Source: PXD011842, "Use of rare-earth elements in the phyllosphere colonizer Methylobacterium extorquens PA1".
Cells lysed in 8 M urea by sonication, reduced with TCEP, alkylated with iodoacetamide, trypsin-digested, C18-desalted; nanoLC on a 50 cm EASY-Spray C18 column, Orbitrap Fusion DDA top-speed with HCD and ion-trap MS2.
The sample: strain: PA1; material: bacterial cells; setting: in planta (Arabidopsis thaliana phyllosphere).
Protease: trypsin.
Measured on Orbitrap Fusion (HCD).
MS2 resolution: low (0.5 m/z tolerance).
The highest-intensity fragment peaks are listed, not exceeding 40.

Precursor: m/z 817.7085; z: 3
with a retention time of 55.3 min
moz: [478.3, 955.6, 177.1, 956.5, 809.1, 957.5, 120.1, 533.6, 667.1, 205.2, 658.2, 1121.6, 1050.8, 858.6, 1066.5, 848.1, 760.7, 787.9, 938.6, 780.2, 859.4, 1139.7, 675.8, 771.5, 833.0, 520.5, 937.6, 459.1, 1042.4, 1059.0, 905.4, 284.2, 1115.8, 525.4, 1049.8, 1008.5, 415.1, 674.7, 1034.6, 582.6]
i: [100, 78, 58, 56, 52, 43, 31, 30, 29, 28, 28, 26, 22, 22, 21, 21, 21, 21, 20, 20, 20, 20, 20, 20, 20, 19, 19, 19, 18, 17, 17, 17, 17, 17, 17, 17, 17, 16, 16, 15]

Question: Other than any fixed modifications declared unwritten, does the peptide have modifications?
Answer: Nope.

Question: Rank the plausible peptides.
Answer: GFMTTIHSYTNDQPSLDQMHK [almost certain, 99%]

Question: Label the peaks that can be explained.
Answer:
| m/z | ion |
|---|---|
| 120.1 | imm F |
| 177.1 | a2 |
| 205.2 | b2 |
| 284.2 | y2 |
| 415.1 | y3 |
| 478.3 | y8(2+) |
| 525.4 | y4-H2O |
| 658.2 | y5 |
| 675.8 | b12-H2O(2+) |
| 771.5 | y6 |
| 780.2 | y13-H2O(2+) |
| 858.6 | y7 |
| 937.6 | y8-H2O |
| 938.6 | y8-NH3 |
| 955.6 | y8 |
| 956.5 | y8 M+1 |
| 1008.5 | y17(2+) |
| 1049.8 | y18-H2O(2+) |
| 1066.5 | y9-NH3 |
| 1121.6 | b10-H2O |
| 1139.7 | b10 |

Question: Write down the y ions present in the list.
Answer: y2, y3, y5, y6, y7, y8 and y17.